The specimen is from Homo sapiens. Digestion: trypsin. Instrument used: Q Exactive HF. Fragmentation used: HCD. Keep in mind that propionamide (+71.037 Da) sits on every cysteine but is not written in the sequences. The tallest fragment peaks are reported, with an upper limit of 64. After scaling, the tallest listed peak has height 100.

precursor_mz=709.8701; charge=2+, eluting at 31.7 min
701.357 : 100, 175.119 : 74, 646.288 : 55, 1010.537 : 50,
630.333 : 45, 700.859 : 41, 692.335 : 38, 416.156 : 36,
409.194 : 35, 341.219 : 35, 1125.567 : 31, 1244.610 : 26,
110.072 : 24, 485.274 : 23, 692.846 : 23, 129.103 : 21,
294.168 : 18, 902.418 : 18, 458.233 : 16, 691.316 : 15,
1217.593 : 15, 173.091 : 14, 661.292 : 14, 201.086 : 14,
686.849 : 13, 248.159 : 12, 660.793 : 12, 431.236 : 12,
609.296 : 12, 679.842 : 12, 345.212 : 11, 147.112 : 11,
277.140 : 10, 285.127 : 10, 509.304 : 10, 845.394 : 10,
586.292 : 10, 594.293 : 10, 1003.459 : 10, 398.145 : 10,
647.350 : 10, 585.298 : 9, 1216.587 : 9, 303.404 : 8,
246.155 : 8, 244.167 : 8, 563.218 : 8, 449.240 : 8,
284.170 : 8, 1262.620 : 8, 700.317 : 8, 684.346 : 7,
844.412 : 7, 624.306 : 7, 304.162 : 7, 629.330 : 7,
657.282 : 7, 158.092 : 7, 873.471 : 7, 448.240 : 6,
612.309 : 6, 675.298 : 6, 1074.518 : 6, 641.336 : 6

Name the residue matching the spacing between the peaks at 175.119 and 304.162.
Measured gap 129.043 versus residue mass 129.043: a match to glutamate (E).

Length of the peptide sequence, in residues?
Its length is 12 residues.

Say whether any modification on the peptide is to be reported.
No, none.

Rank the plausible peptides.
HRDHQVAALSER - 0.99

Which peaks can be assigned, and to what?
y1 at 175.119, y2 at 304.162, y8 at 873.471, y9 at 1010.537, y10 at 1125.567, y11++ at 641.336, b2 at 294.168, b3 at 409.194, b7 at 844.412, b8++ at 458.233, b11 at 1244.610, y1-NH3 at 158.092, y6-NH3 at 629.330, b2-NH3 at 277.140, b5-NH3 at 657.282, p-H2O++ at 700.859, p-NH3++ at 701.357, Imm-H at 110.072

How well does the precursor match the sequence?
m/z calculated: 709.8660. Resulting error: +5.8 ppm.